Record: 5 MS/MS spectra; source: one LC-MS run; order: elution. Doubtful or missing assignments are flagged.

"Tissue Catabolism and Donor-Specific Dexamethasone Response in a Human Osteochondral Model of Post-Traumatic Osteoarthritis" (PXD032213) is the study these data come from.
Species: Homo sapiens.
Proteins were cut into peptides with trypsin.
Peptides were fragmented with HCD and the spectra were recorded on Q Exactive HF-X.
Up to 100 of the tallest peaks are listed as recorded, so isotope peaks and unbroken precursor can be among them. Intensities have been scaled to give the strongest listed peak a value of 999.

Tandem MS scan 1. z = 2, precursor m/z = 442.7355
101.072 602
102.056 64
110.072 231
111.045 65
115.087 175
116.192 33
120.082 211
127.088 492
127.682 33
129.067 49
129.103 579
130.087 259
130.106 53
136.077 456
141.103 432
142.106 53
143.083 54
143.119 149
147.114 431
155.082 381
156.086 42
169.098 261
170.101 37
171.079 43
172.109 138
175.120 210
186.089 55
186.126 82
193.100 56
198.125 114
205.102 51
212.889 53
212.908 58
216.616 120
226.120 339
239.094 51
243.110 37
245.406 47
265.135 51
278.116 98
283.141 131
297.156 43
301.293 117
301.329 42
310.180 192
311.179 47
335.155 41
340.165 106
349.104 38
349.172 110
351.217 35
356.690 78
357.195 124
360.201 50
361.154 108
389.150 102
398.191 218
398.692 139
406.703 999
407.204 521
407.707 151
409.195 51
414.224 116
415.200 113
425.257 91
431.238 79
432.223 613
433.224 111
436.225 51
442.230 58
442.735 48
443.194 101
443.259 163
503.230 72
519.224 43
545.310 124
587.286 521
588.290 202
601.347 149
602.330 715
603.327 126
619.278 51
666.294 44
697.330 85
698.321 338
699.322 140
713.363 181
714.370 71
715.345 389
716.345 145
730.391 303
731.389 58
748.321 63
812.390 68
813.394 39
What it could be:
- GPQGLP(ox)GSR - 0.70
Ion assignments: 101.072: imm(Q); 127.088: a2; 155.082: b2; 156.086: b2 13C; 175.120: y1; 216.616: y4^2; 265.135: b3-18; 283.141: b3; 340.165: b4; 356.690: y7-18^2; 414.224: y8^2; 415.200: y4-17; 432.223: y4; 433.224: y4 13C; 436.225: b5-17; 442.735: p^2; 545.310: y5; 602.330: y6; 713.363: y7-17; 714.370: y7-17 13C; 730.391: y7; 731.389: y7 13C

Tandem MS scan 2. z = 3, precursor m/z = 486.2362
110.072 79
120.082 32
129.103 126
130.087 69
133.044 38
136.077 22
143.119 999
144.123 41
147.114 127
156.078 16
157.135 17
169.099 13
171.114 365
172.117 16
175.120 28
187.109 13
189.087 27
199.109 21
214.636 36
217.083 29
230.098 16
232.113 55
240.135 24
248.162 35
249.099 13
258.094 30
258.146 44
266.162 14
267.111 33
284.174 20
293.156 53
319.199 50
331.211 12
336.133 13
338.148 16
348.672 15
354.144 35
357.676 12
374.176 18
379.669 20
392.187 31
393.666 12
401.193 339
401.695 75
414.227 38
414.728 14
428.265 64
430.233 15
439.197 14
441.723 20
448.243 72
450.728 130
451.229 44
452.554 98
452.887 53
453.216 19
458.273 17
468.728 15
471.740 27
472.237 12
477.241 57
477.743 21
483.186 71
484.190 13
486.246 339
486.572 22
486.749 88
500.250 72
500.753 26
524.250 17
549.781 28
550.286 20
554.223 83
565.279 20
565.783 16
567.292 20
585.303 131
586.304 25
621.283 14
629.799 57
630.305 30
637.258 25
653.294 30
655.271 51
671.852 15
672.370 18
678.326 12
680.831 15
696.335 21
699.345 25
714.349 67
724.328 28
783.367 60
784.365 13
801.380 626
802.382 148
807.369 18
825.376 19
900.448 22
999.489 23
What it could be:
- TPC(cam)VGDKDS(-h2o)SPGVR - 0.45
- TPC(cam)VGDKDSS(-h2o)PGVR - 0.30
- TPC(cam)VGDKD(-h2o)SSPGVR - 0.15
Ion assignments, assuming the first: 133.044: imm(C(cam)); 171.114: a2; 172.117: a2 13C; 175.120: y1; 199.109: b2; 214.636: y4^2; 331.211: y3; 414.227: y8^2; 414.728: y8^2 13C; 428.265: y4; 452.554: y13^3; 452.887: y13^3 13C; 471.740: y9^2; 500.250: y10^2; 500.753: y10^2 13C; 549.781: y11^2; 550.286: y11^2 13C; 567.292: y6-17; 621.283: y12-17^2; 629.799: y12^2; 630.305: y12^2 13C; 678.326: y13^2; 699.345: y7; 999.489: y10

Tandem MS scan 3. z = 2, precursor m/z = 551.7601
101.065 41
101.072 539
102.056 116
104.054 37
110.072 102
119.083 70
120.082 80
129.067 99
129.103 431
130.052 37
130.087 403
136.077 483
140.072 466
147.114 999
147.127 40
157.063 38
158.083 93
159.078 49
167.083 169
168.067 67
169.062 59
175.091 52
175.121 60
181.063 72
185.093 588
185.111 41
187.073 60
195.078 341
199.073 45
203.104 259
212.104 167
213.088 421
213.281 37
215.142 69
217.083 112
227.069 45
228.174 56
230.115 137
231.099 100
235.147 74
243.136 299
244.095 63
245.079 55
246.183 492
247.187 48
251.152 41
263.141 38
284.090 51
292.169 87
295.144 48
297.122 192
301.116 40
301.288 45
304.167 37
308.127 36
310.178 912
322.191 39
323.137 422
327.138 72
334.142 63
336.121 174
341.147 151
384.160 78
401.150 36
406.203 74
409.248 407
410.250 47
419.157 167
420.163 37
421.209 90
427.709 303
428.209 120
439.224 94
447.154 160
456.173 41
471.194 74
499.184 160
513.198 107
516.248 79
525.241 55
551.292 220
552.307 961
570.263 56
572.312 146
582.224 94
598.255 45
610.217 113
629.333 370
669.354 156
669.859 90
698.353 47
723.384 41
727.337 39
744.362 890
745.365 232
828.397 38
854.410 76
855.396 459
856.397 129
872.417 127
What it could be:
- ETQN(deam)GYYVK - 0.99
Ion assignments: 101.072: imm(Q); 102.056: a1; 129.103: y1-18; 130.087: y1-17; 136.077: imm(Y); 147.114: y1; 203.104: a2; 213.088: b2-18; 228.174: y2-18; 231.099: b2; 246.183: y2; 247.187: y2 13C; 301.116: internal-QN(deam)G; 336.121: internal-N(deam)GY; 341.147: b3-18; 384.160: internal-GYY; 409.248: y3; 410.250: y3 13C; 456.173: b4-18; 499.184: internal-N(deam)GYY; 513.198: b5-18; 572.312: y4; 629.333: y5; 727.337: y6-17; 744.362: y6; 745.365: y6 13C; 855.396: y7-17; 856.397: y7-17 13C; 872.417: y7

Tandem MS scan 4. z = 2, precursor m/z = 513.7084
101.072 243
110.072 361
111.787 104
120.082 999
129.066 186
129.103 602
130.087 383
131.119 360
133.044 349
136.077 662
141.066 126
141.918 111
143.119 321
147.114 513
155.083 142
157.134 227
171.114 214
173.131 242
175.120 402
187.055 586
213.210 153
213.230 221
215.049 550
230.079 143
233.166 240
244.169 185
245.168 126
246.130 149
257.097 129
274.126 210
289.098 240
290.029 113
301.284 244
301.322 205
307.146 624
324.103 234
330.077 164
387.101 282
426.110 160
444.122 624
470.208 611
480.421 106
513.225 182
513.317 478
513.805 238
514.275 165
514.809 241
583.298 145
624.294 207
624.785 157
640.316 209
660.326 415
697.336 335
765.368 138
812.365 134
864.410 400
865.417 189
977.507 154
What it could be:
- C(pyrocam)ADGGLYC(cam)K - 0.75
Ion assignments: 129.103: y1-18; 130.087: y1-17; 133.044: imm(C(cam)); 136.077: imm(Y); 147.114: y1; 187.055: a2; 215.049: b2; 230.079: internal-DGG; 307.146: y2; 330.077: b3; 387.101: b4; 426.110: b5-18; 444.122: b5; 470.208: y3; 583.298: y4; 640.316: y5; 697.336: y6; 812.365: y7

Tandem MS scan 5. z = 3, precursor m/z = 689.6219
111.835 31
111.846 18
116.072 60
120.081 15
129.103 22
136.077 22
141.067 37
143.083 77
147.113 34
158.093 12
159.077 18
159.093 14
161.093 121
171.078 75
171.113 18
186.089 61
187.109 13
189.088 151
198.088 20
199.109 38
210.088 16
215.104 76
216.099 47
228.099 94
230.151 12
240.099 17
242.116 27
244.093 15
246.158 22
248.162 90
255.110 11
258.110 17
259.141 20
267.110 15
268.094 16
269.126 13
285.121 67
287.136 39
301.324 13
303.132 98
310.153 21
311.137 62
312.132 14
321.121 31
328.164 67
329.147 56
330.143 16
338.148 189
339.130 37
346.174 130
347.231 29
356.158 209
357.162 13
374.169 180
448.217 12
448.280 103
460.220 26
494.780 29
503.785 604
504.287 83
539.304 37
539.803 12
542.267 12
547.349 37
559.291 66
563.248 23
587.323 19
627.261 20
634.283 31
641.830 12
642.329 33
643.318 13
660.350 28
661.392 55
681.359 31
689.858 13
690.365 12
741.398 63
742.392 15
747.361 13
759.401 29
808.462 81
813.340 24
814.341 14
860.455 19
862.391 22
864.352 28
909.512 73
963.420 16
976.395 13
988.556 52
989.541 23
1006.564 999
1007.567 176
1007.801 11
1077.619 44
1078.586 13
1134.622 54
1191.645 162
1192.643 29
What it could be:
- VDC(cam)RN(deam)TDQTYWC(cam)EYR - 0.30
- VDC(cam)RNTDQ(deam)TYWC(cam)EYR - 0.10
Ion assignments, assuming the first: 136.077: imm(Y); 158.093: y1-17; 159.093: imm(W); 187.109: a2; 215.104: b2; 627.261: y4; 813.340: y5; 814.341: y5 13C; 976.395: y6